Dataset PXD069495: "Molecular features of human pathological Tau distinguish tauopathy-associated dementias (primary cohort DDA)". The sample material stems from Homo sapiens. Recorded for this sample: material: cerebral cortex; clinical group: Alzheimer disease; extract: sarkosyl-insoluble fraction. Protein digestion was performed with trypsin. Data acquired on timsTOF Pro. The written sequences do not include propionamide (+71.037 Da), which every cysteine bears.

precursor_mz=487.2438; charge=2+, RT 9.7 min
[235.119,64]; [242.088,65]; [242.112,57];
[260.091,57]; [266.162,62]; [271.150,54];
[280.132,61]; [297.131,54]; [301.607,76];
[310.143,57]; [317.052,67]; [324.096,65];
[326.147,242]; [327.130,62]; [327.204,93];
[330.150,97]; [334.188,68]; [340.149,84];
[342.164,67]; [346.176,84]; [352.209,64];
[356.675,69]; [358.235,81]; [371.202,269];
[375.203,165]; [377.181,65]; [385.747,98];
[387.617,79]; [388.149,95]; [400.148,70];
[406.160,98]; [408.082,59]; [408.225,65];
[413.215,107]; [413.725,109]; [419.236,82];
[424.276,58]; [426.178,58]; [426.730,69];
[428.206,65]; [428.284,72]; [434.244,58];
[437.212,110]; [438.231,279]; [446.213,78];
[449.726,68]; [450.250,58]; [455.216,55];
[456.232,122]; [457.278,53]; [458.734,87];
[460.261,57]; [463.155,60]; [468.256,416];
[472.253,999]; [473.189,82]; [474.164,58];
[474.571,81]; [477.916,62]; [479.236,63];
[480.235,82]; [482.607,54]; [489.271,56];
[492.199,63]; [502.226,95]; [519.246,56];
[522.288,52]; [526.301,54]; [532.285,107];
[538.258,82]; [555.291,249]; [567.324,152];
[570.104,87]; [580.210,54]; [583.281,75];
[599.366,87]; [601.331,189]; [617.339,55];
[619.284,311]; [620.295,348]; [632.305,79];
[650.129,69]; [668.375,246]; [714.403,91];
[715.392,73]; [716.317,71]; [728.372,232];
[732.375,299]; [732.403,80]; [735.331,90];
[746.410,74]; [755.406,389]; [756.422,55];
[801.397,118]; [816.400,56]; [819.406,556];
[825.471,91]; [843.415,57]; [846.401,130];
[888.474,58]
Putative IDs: {"GPSLM(ox)PGGNK": 0.99}
Modified residues: oxidation on M5
Chemical formula: C40H68N12O14S
Calculated mass: 972.4699 Da
Precursor mass error: +3.3 ppm
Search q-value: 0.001
From protein: 6-phosphogluconate dehydrogenase, decarboxylating (PGD, P52209)
Taxon: Homo sapiens
Precursor neutral mass: 972.473 Da
Cleavage: one end was not made by the enzyme
Fragment annotation:
m/z 375.203: y4
m/z 472.253: y5
m/z 619.284: y6
m/z 310.143: y6^2
m/z 732.375: y7
m/z 819.406: y8
m/z 458.734: y9^2
m/z 242.112: b3
m/z 502.226: b5
m/z 455.216: y5-17
m/z 555.291: y6-64
m/z 668.375: y7-64
m/z 755.406: y8-64
m/z 801.397: y8-18
m/z 449.726: y9-18^2
m/z 326.147: int PGGN